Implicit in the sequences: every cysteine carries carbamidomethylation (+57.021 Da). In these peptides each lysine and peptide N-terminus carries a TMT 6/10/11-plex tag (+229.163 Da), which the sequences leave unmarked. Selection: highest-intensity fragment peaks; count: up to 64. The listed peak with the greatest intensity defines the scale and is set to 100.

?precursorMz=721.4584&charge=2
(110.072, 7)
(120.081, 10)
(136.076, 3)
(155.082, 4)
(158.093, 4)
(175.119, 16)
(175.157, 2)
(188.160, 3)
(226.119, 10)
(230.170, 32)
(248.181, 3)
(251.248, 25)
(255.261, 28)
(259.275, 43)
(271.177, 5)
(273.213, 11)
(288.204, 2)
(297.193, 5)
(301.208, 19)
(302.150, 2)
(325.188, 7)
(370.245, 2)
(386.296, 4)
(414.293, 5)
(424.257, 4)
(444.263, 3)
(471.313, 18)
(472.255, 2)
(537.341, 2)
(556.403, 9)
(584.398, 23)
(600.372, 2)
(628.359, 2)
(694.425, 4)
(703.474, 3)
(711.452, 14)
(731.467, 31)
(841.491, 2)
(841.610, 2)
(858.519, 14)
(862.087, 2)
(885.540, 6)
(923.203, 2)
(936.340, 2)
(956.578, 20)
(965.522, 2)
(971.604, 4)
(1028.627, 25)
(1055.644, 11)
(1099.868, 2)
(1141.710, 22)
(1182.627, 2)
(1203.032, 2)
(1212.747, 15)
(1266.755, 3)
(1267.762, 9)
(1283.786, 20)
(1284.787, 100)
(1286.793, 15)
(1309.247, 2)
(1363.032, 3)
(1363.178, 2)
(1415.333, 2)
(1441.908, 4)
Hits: {"ALGIFPGAVVLR": "secure, 99%"}
Chemical formula: C66[13C]4H117N16[15N]O15
Error: +0.2 ppm
Share of listed intensity explained: 52%
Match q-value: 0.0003
Measured neutral mass: 1440.902 Da
Residues whose order the peaks leave open: P6-G7
Matched peaks: tag ion = 230.17 | b5 = 731.47 | y10 = 1028.63 | b4 = 584.40 | y11 = 1141.71 | b8 = 956.58 | b1 = 301.21 | b3 = 471.31 | y1 = 175.12 | y8 = 858.52 | y7 = 711.45 | b9 = 1055.64 | a1 = 273.21 | internal-PGA = 226.12 | F immonium = 120.08 | a4 = 556.40 | internal-PGAV = 325.19 | b7 = 885.54 | y2-NH3 = 271.18 | b2 = 414.29 | internal-PGAVV = 424.26 | y7-NH3 = 694.43 | internal-PG = 155.08 | prec = 1441.91 | y9 = 971.60 | a2 = 386.30 | y1-NH3 = 158.09 | a5 = 703.47 | y3-NH3 = 370.25 | y2 = 288.20 | y8-NH3 = 841.49 | internal-PGAVVL = 537.34 | internal-FPG = 302.15

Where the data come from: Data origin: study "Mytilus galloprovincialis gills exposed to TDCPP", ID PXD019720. Source organism: Mytilus galloprovincialis. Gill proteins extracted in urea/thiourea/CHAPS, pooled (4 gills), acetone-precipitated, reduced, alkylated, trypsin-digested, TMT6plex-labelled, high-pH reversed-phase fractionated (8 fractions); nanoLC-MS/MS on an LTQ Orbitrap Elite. Recorded for this sample: run type: fraction series; material: gills; mixed conditions: control, solvent control (acetone) and TDCPP 10 µg/L at 7 and 28 days; extract: high pH reversed-phase peptide fraction; fraction: fraction 8. The proteins underwent trypsin digestion. Spectra were acquired on LTQ Orbitrap Elite.